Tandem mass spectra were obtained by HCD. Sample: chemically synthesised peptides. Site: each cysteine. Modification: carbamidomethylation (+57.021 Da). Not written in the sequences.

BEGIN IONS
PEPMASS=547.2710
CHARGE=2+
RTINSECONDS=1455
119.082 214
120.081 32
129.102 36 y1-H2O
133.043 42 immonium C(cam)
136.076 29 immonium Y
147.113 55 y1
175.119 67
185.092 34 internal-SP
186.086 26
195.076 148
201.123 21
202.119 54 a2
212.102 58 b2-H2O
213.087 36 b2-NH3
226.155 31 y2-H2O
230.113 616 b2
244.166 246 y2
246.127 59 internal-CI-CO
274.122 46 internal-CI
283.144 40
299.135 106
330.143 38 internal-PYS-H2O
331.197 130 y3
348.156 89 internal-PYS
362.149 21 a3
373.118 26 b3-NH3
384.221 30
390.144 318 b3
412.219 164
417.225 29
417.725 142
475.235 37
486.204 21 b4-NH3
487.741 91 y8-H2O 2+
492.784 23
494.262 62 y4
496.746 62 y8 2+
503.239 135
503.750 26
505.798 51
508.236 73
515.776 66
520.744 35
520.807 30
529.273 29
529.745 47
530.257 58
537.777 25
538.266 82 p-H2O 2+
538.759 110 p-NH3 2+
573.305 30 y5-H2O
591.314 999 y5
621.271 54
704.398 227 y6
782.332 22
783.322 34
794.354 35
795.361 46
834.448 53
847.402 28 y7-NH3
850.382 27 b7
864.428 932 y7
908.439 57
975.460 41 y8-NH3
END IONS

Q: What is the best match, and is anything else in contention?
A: TQCIPYSPK (99%)